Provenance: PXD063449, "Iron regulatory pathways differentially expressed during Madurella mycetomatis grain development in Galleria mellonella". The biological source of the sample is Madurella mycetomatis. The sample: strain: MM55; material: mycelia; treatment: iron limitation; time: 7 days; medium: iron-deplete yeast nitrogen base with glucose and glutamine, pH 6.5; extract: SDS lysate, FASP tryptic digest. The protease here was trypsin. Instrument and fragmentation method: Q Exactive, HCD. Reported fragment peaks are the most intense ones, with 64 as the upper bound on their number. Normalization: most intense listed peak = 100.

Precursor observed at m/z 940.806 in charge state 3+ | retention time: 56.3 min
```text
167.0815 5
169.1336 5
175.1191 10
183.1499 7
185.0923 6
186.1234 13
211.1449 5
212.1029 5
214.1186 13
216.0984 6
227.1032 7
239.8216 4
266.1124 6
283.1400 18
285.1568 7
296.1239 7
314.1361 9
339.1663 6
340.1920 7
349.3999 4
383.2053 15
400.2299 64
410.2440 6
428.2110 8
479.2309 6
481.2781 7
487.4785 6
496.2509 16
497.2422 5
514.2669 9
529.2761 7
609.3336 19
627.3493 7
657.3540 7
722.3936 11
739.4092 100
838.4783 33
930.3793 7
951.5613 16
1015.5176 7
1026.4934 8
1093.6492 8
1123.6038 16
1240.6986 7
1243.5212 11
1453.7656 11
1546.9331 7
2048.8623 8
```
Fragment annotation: 175.12 is y_1 | 400.23 is y_4 | 529.28 is y_5 | 739.41 is y_7 | 838.48 is y_8 | 951.56 is y_9 | 1123.60 is y_11 | 214.12 is b_2 | 285.16 is b_3 | 514.27 is b_5 | 627.35 is b_6 | 383.21 is y_4-NH3 | 496.25 is b_5-H2O | 609.33 is b_6-H2O | 186.12 is a_2 | 167.08 is int(PS-H2O) | 183.15 is int(IP-CO) | 185.09 is int(PS) | 211.14 is int(IP) | 216.10 is int(SQ) | 227.10 is int(EP) | 296.12 is int(PSE-H2O) | 314.14 is int(PSE) | 428.21 is int(PSATA)
Plausible peptides:
1. NVAQTIPSEPSATASQDGDIVPLEPGAR (90%)
Molecular formula: C119H194N34O45
Backbone bonds with an ion: 11 of 27
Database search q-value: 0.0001
Protein: Growth regulation protein (MMYC01_208348, A0A175VTY0)
Protein positions: 308-335
Taxon: Madurella mycetomatis
Neutral mass: 2819.396 Da
Residues the ladder does not order: N1-V2, Q4-T5, P7-D17, G18-D19, P22-L23, P25-A27